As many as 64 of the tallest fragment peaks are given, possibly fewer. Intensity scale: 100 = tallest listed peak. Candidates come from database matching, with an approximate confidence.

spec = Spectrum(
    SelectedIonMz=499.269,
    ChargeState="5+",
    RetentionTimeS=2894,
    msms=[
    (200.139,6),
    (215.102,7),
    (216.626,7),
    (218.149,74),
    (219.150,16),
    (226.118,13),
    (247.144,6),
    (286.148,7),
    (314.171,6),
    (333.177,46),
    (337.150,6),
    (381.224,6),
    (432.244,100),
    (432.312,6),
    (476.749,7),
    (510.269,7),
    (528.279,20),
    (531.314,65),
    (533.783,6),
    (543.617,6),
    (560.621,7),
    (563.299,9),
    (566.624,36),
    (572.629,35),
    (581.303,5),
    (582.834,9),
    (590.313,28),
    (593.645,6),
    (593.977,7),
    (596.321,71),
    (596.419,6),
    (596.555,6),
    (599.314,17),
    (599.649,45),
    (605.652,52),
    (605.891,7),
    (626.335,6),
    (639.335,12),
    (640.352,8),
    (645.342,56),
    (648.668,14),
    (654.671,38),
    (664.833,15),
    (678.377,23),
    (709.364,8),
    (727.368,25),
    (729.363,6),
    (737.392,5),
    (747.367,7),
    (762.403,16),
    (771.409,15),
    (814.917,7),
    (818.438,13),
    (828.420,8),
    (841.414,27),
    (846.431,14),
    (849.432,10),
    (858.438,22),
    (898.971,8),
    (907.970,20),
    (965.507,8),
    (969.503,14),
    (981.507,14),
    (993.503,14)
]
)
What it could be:
1. ERIEAQNKPFDAK[+14.0157]SSVFVVDAK: high
Matched intensity: 65% | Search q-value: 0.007
Assignments:
200.139: y2-H2O
215.102: VD internal
216.626: y4(2+)
218.149: y2
219.150: VF-CO internal
247.144: VF internal
286.148: b2
314.171: IEA internal
333.177: y3
381.224: b3-H2O
432.244: y4
476.749: b8-NH3(2+)
510.269: b4-H2O
528.279: b4
531.314: y5
533.783: b9(2+)
543.617: b14(3+)
572.629: b15(3+)
581.303: b5-H2O
582.834: y11(2+)
599.314: b5
605.652: b16(3+)
640.352: y12(2+)
654.671: b17(3+)
664.833: b11(2+)
678.377: y6
709.364: b6-H2O
727.368: b6
762.403: y14(2+)
771.409: b13(2+)
814.917: b14(2+)
841.414: b7
849.432: b15-H2O(2+)
858.438: b15(2+)
898.971: b16-H2O(2+)
907.970: b16(2+)
969.503: b8
981.507: b17(2+)

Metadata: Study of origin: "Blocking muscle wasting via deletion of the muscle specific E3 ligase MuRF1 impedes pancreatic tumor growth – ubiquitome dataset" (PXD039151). Sampled organism(s): Mus musculus. Tibialis anterior muscles pooled per group (3-6 mice), proteins extracted and trypsin digested, diGly (K-ε-GG) peptides enriched with the PTMScan Ubiquitin Remnant Motif kit, LC-MS/MS on Orbitrap Fusion Lumos. Conditions of this sample: material: tibialis anterior muscle (pooled); extract: diGly (K-ε-GG) ubiquitin remnant peptide enrichment. Digestion of the proteins employed trypsin. Recorded with HCD fragmentation (instrument: Orbitrap Fusion Lumos).